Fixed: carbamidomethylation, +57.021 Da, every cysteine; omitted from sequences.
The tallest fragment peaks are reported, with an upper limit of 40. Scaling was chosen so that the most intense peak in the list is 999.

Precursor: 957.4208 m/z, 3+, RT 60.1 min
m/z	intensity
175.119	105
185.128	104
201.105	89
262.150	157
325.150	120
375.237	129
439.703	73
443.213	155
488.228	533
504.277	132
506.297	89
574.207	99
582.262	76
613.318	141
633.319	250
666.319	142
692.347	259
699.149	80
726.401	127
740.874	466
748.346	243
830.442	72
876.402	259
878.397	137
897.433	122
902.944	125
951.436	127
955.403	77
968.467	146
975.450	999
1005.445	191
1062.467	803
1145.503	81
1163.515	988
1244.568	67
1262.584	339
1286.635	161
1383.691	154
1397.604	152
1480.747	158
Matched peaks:
175.12	y1
262.15	y2
375.24	y3
504.28	y4
633.32	y5
748.35	y6
876.40	y7
1005.45	y8
1062.47	y9
1163.52	y10
582.26	y10^2
1262.58	y11
185.13	b2
443.21	b4
613.32	b6
726.40	b7
1145.50	y10-18
1244.57	y11-18
1397.60	b14-98
Best hit: IAEEIGIEGS[+79.9663]DDDALVTGEQDEELSR (0.99)
Mods: phosphorylation on S10
Monoisotopic mass: 2869.2390 Da
Mass error: +0.5 ppm
Order taken from the database: I1-A2, I5-G6, E8-L15

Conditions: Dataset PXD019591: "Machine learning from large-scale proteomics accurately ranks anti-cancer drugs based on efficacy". Source species: Homo sapiens. The sample: material: cancer cell line. Enzymatic digestion was performed using trypsin. MS used: Q Exactive Plus.